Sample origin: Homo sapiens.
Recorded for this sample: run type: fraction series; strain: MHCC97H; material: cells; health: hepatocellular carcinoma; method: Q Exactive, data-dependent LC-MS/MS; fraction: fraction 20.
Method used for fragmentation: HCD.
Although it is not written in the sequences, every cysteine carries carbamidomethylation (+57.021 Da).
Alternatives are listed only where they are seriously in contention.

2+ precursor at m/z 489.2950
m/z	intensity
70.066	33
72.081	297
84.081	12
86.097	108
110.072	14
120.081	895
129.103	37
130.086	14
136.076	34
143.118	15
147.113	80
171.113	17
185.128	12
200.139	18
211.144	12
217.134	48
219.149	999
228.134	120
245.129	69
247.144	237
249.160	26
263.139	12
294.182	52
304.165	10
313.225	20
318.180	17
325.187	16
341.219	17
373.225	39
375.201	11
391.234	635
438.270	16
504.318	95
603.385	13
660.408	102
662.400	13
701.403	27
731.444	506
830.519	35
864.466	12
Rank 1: FVAGVLPFK - firm, 99%
Modifications: none
Monoisotopic mass: 976.5746 Da
Precursor error: +0.9 ppm
Matched intensity: 95%
Cleavages seen: 8 of 8
Protein's organism: Homo sapiens
Observed mass: 976.575 Da
Order not fixed by the main ion series: none
Ions assigned: P immonium = 70.066 | V immonium = 72.081 | K-NH3 immonium = 84.081 | L/I immonium = 86.097 | F immonium = 120.081 | y1-H2O = 129.103 | y1-NH3 = 130.086 | internal-VA-CO = 143.118 | y1 = 147.113 | internal-VA = 171.113 | internal-LP = 211.144 | internal-PF-CO = 217.134 | a2 = 219.149 | internal-VAG = 228.134 | internal-PF = 245.129 | b2 = 247.144 | y2 = 294.182 | b3 = 318.180 | internal-AGVL = 341.219 | y3-H2O = 373.225 | b4 = 375.201 | y3 = 391.234 | y4 = 504.318 | y5 = 603.385 | y6 = 660.408 | y7 = 731.444 | y8 = 830.519